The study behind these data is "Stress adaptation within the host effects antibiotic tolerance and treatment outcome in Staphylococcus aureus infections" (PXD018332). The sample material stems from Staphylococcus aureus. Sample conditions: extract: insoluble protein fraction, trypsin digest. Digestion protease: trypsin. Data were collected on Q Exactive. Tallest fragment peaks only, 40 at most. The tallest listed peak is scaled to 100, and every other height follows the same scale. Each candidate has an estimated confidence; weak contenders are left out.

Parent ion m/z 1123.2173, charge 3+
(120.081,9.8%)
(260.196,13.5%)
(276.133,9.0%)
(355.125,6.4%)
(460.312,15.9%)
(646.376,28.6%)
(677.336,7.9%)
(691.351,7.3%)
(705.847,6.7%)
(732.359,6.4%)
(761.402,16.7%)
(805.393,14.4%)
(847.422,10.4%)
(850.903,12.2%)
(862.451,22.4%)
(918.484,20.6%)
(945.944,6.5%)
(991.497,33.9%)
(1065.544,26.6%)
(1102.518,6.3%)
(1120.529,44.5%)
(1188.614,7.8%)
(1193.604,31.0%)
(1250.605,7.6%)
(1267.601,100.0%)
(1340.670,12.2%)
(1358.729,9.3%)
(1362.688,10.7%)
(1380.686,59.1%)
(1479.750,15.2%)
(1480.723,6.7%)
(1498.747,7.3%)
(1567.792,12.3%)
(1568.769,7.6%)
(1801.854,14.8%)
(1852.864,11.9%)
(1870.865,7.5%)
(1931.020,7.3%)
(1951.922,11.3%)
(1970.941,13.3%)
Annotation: 1267.601 y11, 1380.686 y12, 1120.529 y10, 991.497 y9, 1193.604 b10, 646.376 y6, 1065.544 b9, 862.451 y8, 918.484 b8, 761.402 y7, 460.312 y4, 1479.750 y13, 1801.854 b16, 805.393 b7, 260.196 y2, 1340.670 b11, 850.903 b15(2+), 1852.864 y17-17, 120.081 imm F, 276.133 internal FQ, 677.336 b6, 1870.865 b17-18, 1498.747 b13, 1480.723 b13-18, 705.847 b12-17(2+), 1102.518 y10-18
Match: INNPTHQLFQFSASDTSVIFEETDGETVLK [0.99]
Modifications: none; Elemental formula: C149H227N37O52; Calculated monoisotopic mass: 3366.6256 Da; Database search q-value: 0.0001; Species: Staphylococcus aureus
Likely also present: DSIPYALQGIDILGQAQTGTGK [z=2] - 847.422 y9, 1188.614 y12, 1358.729 y14, 1931.020 y19